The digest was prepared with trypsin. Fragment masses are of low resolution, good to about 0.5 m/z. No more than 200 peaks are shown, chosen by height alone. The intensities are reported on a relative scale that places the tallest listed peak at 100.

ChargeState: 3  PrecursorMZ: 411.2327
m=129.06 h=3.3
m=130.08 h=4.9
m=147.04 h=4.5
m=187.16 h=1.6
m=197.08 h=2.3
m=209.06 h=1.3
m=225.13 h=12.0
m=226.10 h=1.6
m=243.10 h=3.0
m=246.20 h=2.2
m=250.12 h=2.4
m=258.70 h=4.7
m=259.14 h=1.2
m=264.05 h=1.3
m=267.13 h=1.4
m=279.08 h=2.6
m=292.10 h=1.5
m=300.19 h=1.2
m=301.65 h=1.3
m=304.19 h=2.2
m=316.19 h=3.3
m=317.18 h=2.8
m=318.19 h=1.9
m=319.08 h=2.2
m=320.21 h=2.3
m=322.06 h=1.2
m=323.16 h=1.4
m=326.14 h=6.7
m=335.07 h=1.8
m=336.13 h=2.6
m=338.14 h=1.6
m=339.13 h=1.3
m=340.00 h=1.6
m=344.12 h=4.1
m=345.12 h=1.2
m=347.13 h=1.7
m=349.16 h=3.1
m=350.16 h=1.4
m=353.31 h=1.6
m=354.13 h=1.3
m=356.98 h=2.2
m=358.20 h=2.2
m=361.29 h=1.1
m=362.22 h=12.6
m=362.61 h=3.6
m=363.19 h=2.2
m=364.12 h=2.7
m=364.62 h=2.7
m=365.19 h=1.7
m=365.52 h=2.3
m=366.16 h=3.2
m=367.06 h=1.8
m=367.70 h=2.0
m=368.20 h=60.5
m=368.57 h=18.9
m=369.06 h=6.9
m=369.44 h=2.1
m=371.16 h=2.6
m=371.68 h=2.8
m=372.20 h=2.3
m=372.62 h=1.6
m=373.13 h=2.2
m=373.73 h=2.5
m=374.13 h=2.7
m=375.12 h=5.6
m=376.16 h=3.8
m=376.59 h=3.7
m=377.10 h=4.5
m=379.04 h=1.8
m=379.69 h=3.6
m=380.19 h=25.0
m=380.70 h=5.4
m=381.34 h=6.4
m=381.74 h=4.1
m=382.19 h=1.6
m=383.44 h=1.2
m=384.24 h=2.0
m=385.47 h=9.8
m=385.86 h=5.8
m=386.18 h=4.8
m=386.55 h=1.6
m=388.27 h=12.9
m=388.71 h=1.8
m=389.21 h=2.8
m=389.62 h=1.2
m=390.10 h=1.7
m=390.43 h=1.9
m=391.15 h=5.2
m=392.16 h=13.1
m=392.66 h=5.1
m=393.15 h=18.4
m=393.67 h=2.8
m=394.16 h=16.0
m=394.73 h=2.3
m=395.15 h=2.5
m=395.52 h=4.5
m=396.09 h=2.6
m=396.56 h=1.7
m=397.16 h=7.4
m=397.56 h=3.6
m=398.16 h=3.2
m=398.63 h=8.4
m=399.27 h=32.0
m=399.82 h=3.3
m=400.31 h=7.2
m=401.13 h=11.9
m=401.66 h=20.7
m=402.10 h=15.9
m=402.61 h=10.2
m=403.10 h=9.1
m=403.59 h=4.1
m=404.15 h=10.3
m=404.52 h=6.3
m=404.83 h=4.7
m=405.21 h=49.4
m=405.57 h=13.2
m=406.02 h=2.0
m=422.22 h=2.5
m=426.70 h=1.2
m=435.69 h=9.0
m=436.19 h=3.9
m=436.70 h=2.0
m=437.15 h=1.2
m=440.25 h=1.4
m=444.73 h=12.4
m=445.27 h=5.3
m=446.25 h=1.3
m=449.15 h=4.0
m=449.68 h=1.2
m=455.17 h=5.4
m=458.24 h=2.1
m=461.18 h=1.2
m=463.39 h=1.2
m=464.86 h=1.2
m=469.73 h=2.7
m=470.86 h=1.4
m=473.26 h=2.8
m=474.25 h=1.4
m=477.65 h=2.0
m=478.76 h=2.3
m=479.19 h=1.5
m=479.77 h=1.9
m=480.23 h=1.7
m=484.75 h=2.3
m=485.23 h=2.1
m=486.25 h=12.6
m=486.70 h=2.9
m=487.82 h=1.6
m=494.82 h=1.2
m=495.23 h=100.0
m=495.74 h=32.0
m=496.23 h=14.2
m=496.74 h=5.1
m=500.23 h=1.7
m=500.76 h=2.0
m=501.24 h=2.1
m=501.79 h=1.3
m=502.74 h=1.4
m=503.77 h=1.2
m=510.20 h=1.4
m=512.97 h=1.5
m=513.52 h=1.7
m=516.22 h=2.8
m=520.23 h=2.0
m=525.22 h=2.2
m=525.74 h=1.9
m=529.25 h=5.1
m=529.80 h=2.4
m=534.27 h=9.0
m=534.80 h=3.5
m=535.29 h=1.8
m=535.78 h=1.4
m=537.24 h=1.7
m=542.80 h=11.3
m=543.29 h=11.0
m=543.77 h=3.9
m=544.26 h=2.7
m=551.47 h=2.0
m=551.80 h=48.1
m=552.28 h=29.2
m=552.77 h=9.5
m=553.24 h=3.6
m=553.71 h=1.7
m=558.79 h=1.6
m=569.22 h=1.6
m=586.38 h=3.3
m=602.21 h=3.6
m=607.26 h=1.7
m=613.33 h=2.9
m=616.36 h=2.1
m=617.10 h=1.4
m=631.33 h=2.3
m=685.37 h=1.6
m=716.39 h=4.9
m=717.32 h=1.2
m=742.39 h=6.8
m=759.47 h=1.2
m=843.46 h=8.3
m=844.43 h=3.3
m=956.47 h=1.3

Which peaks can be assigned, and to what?
147.04: y_1, 246.20: y_2, 388.27: y_4, 631.33: y_6, 380.19: y_7++, 444.73: y_8++, 495.23: y_9++, 551.80: y_10++, 368.20: y_10+++, 243.10: b_2, 344.12: b_3, 473.26: b_4, 716.39: b_6, 486.25: y_9-H2O++, 225.13: b_2-H2O, 534.27: b_10-H2O++, 405.21: parent-H2O+++, 717.32: b_6 13C

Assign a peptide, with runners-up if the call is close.
1) (+42.01)-SLTEKDKAAVK	0.99

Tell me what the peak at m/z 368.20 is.
m/z 368.20 is labelled y_10+++, which refers to the last 10 residues (LTEKDKAAVK), charge 3+.

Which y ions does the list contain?
y1, y2, y4, y6, y7, y8, y9 and y10.

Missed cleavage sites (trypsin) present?
After K5 and K7; 2 in total.

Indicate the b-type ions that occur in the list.
b2, b3, b4 and b6.